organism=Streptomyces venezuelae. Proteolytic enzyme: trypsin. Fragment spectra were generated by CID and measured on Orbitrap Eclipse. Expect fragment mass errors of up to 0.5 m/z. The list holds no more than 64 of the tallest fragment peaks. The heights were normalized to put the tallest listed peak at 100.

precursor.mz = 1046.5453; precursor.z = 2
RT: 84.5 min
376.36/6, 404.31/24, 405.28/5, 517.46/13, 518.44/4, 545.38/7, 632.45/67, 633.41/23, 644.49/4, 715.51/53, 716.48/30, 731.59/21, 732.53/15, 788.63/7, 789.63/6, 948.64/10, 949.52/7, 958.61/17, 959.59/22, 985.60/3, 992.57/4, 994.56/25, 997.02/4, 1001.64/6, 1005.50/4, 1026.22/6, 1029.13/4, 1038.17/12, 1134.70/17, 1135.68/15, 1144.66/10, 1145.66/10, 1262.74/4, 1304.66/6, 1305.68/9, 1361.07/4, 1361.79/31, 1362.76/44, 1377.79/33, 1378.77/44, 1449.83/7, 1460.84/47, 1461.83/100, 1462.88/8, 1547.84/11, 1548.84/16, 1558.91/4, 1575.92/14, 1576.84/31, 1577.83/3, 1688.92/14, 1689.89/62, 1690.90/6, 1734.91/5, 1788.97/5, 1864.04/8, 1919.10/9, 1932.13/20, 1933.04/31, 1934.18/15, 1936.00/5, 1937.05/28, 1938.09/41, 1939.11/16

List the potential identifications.
(tmtpro)-VLDVGC(cam)GEGADAVWLAR, very high

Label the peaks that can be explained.
545.38  y4
644.49  y5
715.51  y6
958.61  y9
1144.66  y11
1304.66  y12
1361.79  y13
1460.84  y14
1575.92  y15
1688.92  y16
404.31  b1
517.46  b2
632.45  b3
731.59  b4
788.63  b5
948.64  b6
1005.50  b7
1134.70  b8
1262.74  b10
1377.79  b11
1547.84  b13
1558.91  y15-NH3
376.36  a1
405.28  b1 M+1
518.44  b2 M+1
633.41  b3 M+1
716.48  y6 M+1
949.52  b6 M+1
1135.68  b8 M+1

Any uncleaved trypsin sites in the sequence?
None were missed.